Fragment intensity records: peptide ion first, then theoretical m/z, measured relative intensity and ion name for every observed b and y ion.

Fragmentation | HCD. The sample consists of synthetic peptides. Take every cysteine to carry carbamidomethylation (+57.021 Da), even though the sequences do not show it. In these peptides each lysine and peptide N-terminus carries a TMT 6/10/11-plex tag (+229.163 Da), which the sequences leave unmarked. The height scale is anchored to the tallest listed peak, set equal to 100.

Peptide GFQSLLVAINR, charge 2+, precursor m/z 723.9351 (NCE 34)
175.1190 (100) = y(1)+
287.1917 (39) = b(1)+
289.1619 (18) = y(2)+
402.2459 (12) = y(3)+
434.2601 (38) = b(2)+
473.2831 (29) = y(4)+
562.3187 (29) = b(3)+
572.3515 (17) = y(5)+
649.3507 (24) = b(4)+
685.4355 (18) = y(6)+
762.4348 (44) = b(5)+
798.5196 (10) = y(7)+
875.5188 (44) = b(6)+
885.5516 (19) = y(8)+
974.5872 (30) = b(7)+
1013.6102 (15) = y(9)+
1045.6244 (29) = b(8)+
1158.7084 (10) = b(9)+
1160.6786 (9) = y(10)+
1272.7513 (10) = b(10)+

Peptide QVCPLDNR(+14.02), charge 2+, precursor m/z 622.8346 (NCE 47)
189.1346 (36) = y(1)+
303.1775 (100) = y(2)+
358.2288 (65) = b(1)+
418.2045 (3) = y(3)+
457.2972 (32) = b(2)+
531.2885 (1) = y(4)+
617.3278 (23) = b(3)+
628.3413 (7) = y(5)+
714.3806 (1) = b(4)+
788.3719 (3) = y(6)+
827.4647 (1) = b(5)+
887.4404 (3) = y(7)+
942.4916 (3) = b(6)+

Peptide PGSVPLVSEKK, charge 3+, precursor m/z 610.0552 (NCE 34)
367.2704 (27) = y(2)++
376.2757 (22) = y(1)+
384.2444 (7) = b(2)+
431.7917 (8) = y(3)++
471.2765 (26) = b(3)+
475.3078 (24) = y(4)++
524.8420 (12) = y(5)++
570.3448 (52) = b(4)+
581.3840 (3) = y(6)++
629.9104 (100) = y(7)++
679.4446 (12) = y(8)++
722.9606 (8) = y(9)++
726.9449 (11) = b(10)++
733.5336 (6) = y(2)+
751.4713 (11) = y(10)++
780.4817 (11) = b(6)+
862.5762 (3) = y(3)+
879.5501 (7) = b(7)+
949.6083 (15) = y(4)+
966.5822 (2) = b(8)+
1048.6766 (4) = y(5)+
1095.6248 (3) = b(9)+
1161.7607 (1) = y(6)+
1258.8135 (16) = y(7)+

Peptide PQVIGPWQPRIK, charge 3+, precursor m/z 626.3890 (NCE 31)
371.7605 (36) = y(4)++
376.2757 (49) = y(1)+
455.2816 (43) = b(2)+
489.3598 (25) = y(2)+
554.3500 (70) = b(3)+
577.3558 (27) = y(7)++
605.8665 (87) = y(8)++
662.4086 (100) = y(9)++
667.4340 (98) = b(4)+
694.9036 (29) = b(10)++
711.9427 (44) = y(10)++
724.4555 (90) = b(5)+
742.5137 (21) = y(4)+
775.9720 (35) = y(11)++
1007.5876 (38) = b(7)+
1135.6461 (43) = b(8)+
1153.7043 (21) = y(7)+
1210.7258 (52) = y(8)+
1323.8098 (27) = y(9)+
1422.8783 (10) = y(10)+

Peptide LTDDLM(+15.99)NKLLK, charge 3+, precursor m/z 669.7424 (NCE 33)
343.2543 (43) = b(1)+
376.2757 (57) = y(1)+
444.3019 (14) = b(2)+
480.3545 (14) = y(4)++
489.3598 (43) = y(2)+
537.3760 (29) = y(5)++
559.3289 (57) = b(3)+
602.4438 (29) = y(3)+
667.4357 (86) = y(7)++
674.3558 (100) = b(4)+
703.3917 (14) = b(8)++
724.9492 (43) = y(8)++
759.9337 (14) = b(9)++
816.4758 (14) = b(10)++
832.9865 (14) = y(10)++